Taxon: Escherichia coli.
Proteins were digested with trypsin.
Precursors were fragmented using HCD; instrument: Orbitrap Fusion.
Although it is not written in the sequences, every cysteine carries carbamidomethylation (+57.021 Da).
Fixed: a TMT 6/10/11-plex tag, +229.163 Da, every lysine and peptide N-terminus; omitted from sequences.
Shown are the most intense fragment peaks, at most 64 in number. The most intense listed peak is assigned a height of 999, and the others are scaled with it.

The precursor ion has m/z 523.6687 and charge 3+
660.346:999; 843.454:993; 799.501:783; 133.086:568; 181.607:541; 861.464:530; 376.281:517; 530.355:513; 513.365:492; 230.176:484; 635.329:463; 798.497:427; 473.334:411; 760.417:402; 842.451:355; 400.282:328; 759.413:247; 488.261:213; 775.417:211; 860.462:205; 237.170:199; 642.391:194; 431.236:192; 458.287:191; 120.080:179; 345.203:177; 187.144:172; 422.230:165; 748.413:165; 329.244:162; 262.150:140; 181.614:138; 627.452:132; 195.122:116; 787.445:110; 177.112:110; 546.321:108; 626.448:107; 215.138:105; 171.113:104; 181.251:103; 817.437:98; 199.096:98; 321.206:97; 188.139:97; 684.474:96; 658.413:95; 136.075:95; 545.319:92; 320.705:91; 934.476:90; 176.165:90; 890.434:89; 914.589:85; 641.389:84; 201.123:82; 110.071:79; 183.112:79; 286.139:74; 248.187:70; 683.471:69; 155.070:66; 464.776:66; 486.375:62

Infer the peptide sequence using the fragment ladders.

Charge 3+ and m/z 523.6687 put the neutral mass of the precursor at 1567.984 Da.

y series, reading in from the C-terminus, initial value water plus a proton (19.018):
y1 376.281: +357.263 = K(+229.16)
y2 473.334: +97.053 = P
y3 530.355: +57.021 = G
y4 658.413: +128.058 = Q
Mass difference, last y ion to MH+: 910.58 = unidentified residues

b-ion series, N-terminus onward, starting at 1.007 (a proton):
b1 329.244: +328.237 = V with the terminal +229.16
b2 400.282: +71.038 = A
b3 513.365: +113.083 = L/I
b4 626.448: +113.083 = L/I
b5 683.471: +57.023 = G
b6 798.497: +115.026 = D

Given the precursor mass, the b ion at 798.497 and the y ion at 658.413 break bonds that are 113.09 apart: L/I

The matching peptide is VAILGDLQGPK; 1567.970 Da is its calculated mass. Caveat: nothing in these steps tells L from I.

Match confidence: confident
Peak annotations:
376.281  y1
473.334  y2
237.170  y2^2
530.355  y3
658.413  y4
329.244  b1
400.282  b2
513.365  b3
626.448  b4
683.471  b5
798.497  b6
641.389  y4-NH3